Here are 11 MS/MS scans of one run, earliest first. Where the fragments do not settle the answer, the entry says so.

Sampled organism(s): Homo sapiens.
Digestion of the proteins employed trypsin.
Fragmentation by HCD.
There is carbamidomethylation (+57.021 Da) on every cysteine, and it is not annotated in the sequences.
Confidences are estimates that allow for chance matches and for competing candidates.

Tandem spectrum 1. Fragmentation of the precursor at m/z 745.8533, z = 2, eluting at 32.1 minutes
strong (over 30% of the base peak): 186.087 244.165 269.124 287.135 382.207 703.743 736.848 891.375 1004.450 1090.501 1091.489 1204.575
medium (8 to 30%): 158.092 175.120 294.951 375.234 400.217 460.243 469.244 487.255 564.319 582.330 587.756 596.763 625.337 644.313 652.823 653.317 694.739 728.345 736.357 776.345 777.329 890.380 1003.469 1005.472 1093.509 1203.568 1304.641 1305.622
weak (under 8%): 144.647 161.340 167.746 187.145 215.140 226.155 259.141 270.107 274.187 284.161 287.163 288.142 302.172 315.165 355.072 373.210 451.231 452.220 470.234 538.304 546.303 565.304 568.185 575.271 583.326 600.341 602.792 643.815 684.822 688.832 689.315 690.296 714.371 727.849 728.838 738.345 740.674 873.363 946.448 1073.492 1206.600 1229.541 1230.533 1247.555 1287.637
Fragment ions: 244.165 is y2 +PK, 373.210 is y3 +E, 460.243 is y4 +S, 575.271 is y5 +D, 690.296 is y6 +N(+0.98), 777.329 is y7 +S, 891.375 is y8 +N, 1004.450 is y9 +L, 1091.489 is y10 +S, 1204.575 is y11 +L, 602.792 is y11 2+, 1305.622 is y12 +T, 653.317 is y12 2+, 688.832 is y13 2+ +A, 186.087 is b2 +NA, 287.135 is b3 +T, 400.217 is b4 +L, 487.255 is b5 +S, 600.341 is b6 +L, 714.371 is b7 +N, 1247.555 is b12, 226.155 is y2-H2O, 873.363 is y8-H2O, 1073.492 is y10-H2O, 644.313 is y12-H2O 2+, 269.124 is b3-H2O, 270.107 is b3-NH3, 382.207 is b4-H2O, 469.244 is b5-H2O, 582.330 is b6-H2O, 1229.541 is b12-H2O, 1230.533 is b12-NH3, 158.092 is a2, 259.141 is a3, 736.848 is prec-H2O 2+, 187.145 is internal TL-CO, 215.140 is internal TL, 284.161 is internal TLS-H2O, 302.172 is internal TLS, 315.165 is internal SLN
Best candidate: NATLSLNSN(+0.98)DSEPK (70%); NATLSLN(+0.98)SNDSEPK (30%)
Localization is not certain.

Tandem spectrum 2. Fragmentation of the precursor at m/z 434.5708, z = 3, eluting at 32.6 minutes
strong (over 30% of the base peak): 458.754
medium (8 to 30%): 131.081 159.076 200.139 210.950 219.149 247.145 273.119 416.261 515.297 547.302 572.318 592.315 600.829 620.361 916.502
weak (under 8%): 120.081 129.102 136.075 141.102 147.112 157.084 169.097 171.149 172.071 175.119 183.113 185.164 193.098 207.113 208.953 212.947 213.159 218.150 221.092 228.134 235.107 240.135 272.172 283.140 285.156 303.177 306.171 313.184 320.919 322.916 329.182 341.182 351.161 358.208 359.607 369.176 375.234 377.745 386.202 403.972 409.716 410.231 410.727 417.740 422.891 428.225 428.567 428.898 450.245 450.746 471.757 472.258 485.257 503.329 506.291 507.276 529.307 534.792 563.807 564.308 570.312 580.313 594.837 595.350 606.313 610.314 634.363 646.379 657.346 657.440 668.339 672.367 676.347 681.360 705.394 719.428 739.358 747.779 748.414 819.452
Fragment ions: 175.119 is y1 +R, 748.414 is y6, 819.452 is y7 +A, 410.231 is y7 2+, 916.502 is y8 +P, 458.754 is y8 2+, 515.297 is y9 2+ +L, 572.318 is y10 2+ +N, 600.829 is y11 2+ +G, 159.076 is b2 +TG, 273.119 is b3 +N, 386.202 is b4 +L, 450.245 is y8-NH3 2+, 563.807 is y10-NH3 2+, 592.315 is y11-NH3 2+, 369.176 is b4-NH3, 131.081 is a2, 358.208 is a4, 428.567 is prec-H2O 3+, 428.898 is prec-NH3 3+, 141.102 is internal PA-CO, 169.097 is internal PA, 172.071 is internal GN, 200.139 is internal KA, 228.134 is internal NL, 285.156 is internal GNL, 450.746 is y8-NH3 2+ isotope
Best candidate: TGNLPAN(+0.98)MKKAR (95%)
Monoisotopic mass: 1300.6922 Da

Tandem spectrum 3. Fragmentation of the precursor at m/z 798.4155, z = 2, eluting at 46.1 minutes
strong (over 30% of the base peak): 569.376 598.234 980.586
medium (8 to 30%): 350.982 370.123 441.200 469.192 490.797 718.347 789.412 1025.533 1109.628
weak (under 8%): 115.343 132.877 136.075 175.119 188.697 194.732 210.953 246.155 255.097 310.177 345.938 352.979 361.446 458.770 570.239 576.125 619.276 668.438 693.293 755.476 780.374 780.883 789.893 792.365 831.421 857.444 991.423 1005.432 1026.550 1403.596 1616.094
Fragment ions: 175.119 is y1 +R, 246.155 is y2 +A, 569.376 is y5 +PLL, 668.438 is y6 +V, 755.476 is y7 +S, 980.586 is y9 +PQ, 490.797 is y9 2+, 1109.628 is y10 +E, 255.097 is b2-H2O, 370.123 is b3-H2O, 469.192 is b4-H2O, 598.234 is b5-H2O, 789.412 is prec-H2O 2+, 441.200 is internal DVEP
Best candidate: (+42.01)-TEDVEPQSVPLLAR (99%)
Monoisotopic mass: 1594.8203 Da

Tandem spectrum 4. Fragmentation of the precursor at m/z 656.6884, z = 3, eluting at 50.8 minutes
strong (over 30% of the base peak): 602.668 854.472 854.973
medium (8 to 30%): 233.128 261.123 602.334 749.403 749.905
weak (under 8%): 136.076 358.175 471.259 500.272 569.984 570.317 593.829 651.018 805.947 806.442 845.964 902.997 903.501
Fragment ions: 593.829 is y9 2+, 749.403 is y12 2+ +PVD, 805.947 is y13 2+ +L, 854.472 is y14 2+ +P, 569.984 is y14 3+, 902.997 is y15 2+ +P, 602.334 is y15 3+, 261.123 is b2 +YP, 358.175 is b3 +P, 471.259 is b4 +L, 845.964 is y14-NH3 2+, 233.128 is a2, 651.018 is prec-NH3 3+, 500.272 is internal KLEE, 136.076 is imm(Y), 570.317 is y14 3+ isotope, 602.668 is y15 3+ isotope, 749.905 is y12 2+ isotope, 806.442 is y13 2+ isotope, 854.973 is y14 2+ isotope, 903.501 is y15 2+ isotope
Best candidate: YPPLPVDKLEEEINRR (90%)
Monoisotopic mass: 1967.0476 Da

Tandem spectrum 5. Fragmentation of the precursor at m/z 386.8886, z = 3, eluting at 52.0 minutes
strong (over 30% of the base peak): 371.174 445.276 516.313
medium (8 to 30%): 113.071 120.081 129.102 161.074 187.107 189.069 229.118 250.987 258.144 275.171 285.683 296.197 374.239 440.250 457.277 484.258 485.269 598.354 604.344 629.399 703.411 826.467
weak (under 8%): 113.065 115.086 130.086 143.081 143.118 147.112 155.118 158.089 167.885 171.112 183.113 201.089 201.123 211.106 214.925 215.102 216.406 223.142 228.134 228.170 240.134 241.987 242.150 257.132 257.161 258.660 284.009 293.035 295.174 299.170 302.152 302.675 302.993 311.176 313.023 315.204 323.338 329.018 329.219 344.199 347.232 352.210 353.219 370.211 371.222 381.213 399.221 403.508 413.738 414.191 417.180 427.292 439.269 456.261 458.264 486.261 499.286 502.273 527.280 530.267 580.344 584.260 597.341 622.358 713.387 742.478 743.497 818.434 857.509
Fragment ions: 147.112 is y1 +K, 275.171 is y2 +Q, 374.239 is y3 +V, 445.276 is y4 +A, 223.142 is y4 2+, 516.313 is y5 +A, 258.660 is y5 2+, 629.399 is y6 +I, 315.204 is y6 2+, 742.478 is y7 +L, 857.509 is y8 +D, 189.069 is b2 +GM, 302.152 is b3 +I, 417.180 is b4 +D, 530.267 is b5 +L, 129.102 is y1-H2O, 130.086 is y1-NH3, 257.161 is y2-H2O, 258.144 is y2-NH3, 499.286 is y5-NH3, 161.074 is a2, 381.213 is prec-NH3 3+, 242.150 is internal AAV, 299.170 is internal AVQ, 370.211 is internal AAVQ
Best candidate: GMIDLIAAVQK (99%)
Monoisotopic mass: 1157.6478 Da

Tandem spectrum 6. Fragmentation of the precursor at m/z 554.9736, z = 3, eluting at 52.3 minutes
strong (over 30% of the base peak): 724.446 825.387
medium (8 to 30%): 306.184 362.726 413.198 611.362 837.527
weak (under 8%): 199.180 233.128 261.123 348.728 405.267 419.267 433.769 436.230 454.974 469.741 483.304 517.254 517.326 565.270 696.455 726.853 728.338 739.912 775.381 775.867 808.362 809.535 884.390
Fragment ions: 436.230 is y3 +FNR, 565.270 is y4 +E, 728.338 is y5 +Y, 825.387 is y6 +P, 413.198 is y6 2+, 469.741 is y7 2+ +I, 483.304 is b4, 611.362 is b5 +Q, 306.184 is b5 2+, 724.446 is b6 +I, 362.726 is b6 2+, 837.527 is b7 +I, 419.267 is b7 2+, 808.362 is y6-NH3, 696.455 is a6, 809.535 is a7, 233.128 is internal PY-CO, 261.123 is internal PY
Best candidate: NRVLQIIPYEFNR via the M+1 peak (90%)
Monoisotopic mass: 1660.9049 Da

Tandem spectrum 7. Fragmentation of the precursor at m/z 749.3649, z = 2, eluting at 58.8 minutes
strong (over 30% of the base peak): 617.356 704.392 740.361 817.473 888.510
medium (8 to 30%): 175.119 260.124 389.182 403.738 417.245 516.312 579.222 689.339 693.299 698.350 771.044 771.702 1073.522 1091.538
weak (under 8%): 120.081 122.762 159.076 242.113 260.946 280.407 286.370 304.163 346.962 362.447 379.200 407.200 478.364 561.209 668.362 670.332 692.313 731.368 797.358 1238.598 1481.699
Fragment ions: 175.119 is y1 +R, 304.163 is y2 +E, 417.245 is y3 +L, 516.312 is y4 +V, 617.356 is y5 +T, 704.392 is y6 +S, 817.473 is y7 +L, 888.510 is y8 +A, 740.361 is prec-H2O 2+, 159.076 is internal GT, 120.081 is imm(F)
Best candidate: (+43.01)-TGTFCALSTVLER (90%)
Monoisotopic mass: 1496.7293 Da

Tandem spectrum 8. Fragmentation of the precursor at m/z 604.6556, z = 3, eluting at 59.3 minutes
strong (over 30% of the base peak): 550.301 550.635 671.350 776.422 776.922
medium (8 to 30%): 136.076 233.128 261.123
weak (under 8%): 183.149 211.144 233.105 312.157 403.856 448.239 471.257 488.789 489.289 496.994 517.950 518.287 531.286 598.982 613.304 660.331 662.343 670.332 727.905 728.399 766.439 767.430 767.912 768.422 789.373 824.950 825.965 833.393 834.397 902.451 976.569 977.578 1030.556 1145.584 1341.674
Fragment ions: 531.286 is y4, 660.331 is y5 +E, 789.373 is y6 +E, 902.451 is y7 +L, 1030.556 is y8 +K, 1145.584 is y9 +D, 1341.674 is y11 +PV, 671.350 is y11 2+, 727.905 is y12 2+ +L, 776.422 is y13 2+ +P, 517.950 is y13 3+, 824.950 is y14 2+ +P, 261.123 is b2 +YP, 471.257 is b4 +PL, 662.343 is y11-H2O 2+, 767.430 is y13-H2O 2+, 767.912 is y13-NH3 2+, 550.301 is b5-H2O, 233.128 is a2, 598.982 is prec-NH3 3+, 183.149 is internal PL-CO, 211.144 is internal PL, 312.157 is internal PVD, 136.076 is imm(Y), 518.287 is y13 3+ isotope, 776.922 is y13 2+ isotope
Best candidate: YPPLPVDKLEEEINR (99%)
Monoisotopic mass: 1810.9465 Da

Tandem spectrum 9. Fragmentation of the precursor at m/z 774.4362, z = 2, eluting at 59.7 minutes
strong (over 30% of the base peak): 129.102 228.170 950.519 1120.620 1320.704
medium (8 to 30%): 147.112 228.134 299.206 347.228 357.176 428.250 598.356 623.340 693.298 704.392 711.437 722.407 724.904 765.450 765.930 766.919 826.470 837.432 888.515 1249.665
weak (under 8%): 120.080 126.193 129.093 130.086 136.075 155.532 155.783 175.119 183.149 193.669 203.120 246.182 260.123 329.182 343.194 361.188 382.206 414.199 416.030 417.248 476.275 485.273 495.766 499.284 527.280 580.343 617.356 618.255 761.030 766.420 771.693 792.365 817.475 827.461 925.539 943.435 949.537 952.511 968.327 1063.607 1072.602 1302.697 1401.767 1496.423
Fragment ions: 147.112 is y1 +K, 246.182 is y2 +V, 347.228 is y3 +T, 476.275 is y4 +Q(+0.98), 623.340 is y5 +F, 722.407 is y6 +V, 837.432 is y7 +D, 950.519 is y8 +L, 1063.607 is y9 +I, 1120.620 is y10 +G, 1249.665 is y11 +E, 1320.704 is y12 +A, 724.904 is y13 2+ +K, 228.170 is b2 +VK, 299.206 is b3 +A, 428.250 is b4 +E, 485.273 is b5 +G, 598.356 is b6 +I, 711.437 is b7 +L, 826.470 is b8 +D, 925.539 is b9 +V, 1072.602 is b10 +F, 1302.697 is b12 +Q(+0.98)T, 1401.767 is b13 +V, 129.102 is y1-H2O, 130.086 is y1-NH3, 704.392 is y6-H2O, 580.343 is b6-H2O, 765.930 is prec-NH3 2+, 329.182 is internal KAE, 120.080 is imm(F)
Best candidate: VKAEGILDVFQ(+0.98)TVK (99%)
Monoisotopic mass: 1546.8607 Da

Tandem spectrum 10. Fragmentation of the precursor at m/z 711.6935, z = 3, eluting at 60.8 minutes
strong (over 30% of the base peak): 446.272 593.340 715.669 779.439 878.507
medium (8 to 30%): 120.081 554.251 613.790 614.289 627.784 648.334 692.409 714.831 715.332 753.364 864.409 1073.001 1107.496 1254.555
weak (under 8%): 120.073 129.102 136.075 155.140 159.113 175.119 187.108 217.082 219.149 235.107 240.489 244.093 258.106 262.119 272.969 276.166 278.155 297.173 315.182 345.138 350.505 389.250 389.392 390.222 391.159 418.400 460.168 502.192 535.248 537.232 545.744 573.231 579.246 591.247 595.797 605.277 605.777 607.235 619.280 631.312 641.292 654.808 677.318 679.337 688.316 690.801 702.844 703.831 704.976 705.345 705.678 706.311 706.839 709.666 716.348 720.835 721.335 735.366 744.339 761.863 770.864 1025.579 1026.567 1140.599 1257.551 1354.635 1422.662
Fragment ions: 175.119 is y1 +R, 276.166 is y2 +T, 389.250 is y3 +I, 446.272 is y4 +G, 593.340 is y5 +F, 297.173 is y5 2+, 692.409 is y6 +V, 779.439 is y7 +S, 390.222 is y7 2+, 878.507 is y8 +V, 1025.579 is y9 +F, 1140.599 is y10 +D, 535.248 is b4, 648.334 is b5 +L, 735.366 is b6 +S, 864.409 is b7 +E, 1107.496 is b9 +QD, 554.251 is b9 2+, 1254.555 is b10 +F, 627.784 is b10 2+, 677.318 is b11 2+ +V, 720.835 is b12 2+ +S, 631.312 is b5-NH3, 1422.662 is b12-H2O, 761.863 is b13-NH3 2+, 705.678 is prec-NH3 3+, 159.113 is internal VS-CO, 187.108 is internal VS, 217.082 is internal SE, 244.093 is internal EN, 258.106 is internal EQ, 345.138 is internal SEQ, 391.159 is internal QDF, 460.168 is internal SEQD, 120.081 is imm(F), 136.075 is imm(Y), 721.335 is b12 2+ isotope
Best candidate: KENYLSEQDFVSVFGITR via the M+1 peak (90%)
Monoisotopic mass: 2131.0586 Da

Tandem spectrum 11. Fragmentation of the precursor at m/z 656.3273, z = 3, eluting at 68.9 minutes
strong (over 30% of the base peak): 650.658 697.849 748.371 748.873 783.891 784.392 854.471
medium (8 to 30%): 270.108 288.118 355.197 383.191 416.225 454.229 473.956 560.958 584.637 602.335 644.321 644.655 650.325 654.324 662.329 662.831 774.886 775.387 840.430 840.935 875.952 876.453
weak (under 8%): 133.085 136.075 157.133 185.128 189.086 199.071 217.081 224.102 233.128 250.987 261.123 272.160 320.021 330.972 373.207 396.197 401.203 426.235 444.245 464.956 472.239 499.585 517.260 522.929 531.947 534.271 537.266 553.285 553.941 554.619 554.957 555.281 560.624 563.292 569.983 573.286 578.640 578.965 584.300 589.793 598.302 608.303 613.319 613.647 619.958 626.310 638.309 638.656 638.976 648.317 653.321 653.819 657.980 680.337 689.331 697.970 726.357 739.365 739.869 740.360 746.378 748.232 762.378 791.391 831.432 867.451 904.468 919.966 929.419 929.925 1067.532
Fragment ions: 416.225 is y4, 553.285 is y5 +H, 654.324 is y6 +T, 791.391 is y7 +H, 396.197 is y7 2+, 904.468 is y8 +L, 1067.532 is y9 +Y, 534.271 is y9 2+, 598.302 is y10 2+ +Q, 662.329 is y11 2+ +Q, 697.849 is y12 2+ +A, 748.371 is y13 2+ +T, 783.891 is y14 2+ +A, 840.430 is y15 2+ +L, 560.624 is y15 3+, 875.952 is y16 2+ +A, 584.300 is y16 3+, 217.081 is b2 +ES, 288.118 is b3 +A, 401.203 is b4 +L, 472.239 is b5 +A, 573.286 is b6 +T, 644.321 is b7 +A, 589.793 is y10-NH3 2+, 653.321 is y11-H2O 2+, 653.819 is y11-NH3 2+, 689.331 is y12-NH3 2+, 739.365 is y13-H2O 2+, 774.886 is y14-H2O 2+, 831.432 is y15-H2O 2+, 199.071 is b2-H2O, 270.108 is b3-H2O, 383.191 is b4-H2O, 454.229 is b5-H2O, 555.281 is b6-H2O, 626.310 is b7-H2O, 648.317 is b12-H2O 2+, 189.086 is a2, 373.207 is a4, 444.245 is a5, 650.325 is prec-H2O 3+, 650.658 is prec-NH3 3+, 157.133 is internal AL-CO, 185.128 is internal AL, 272.160 is internal SAL, 136.075 is imm(Y), 560.958 is y15 3+ isotope, 662.831 is y11 2+ isotope, 739.869 is y13-H2O 2+ isotope, 748.873 is y13 2+ isotope, 775.387 is y14-H2O 2+ isotope, 784.392 is y14 2+ isotope, 840.935 is y15 2+ isotope, 876.453 is y16 2+ isotope
Best candidate: ESALATAQQYLHTHPSGR (99%)
Monoisotopic mass: 1965.9657 Da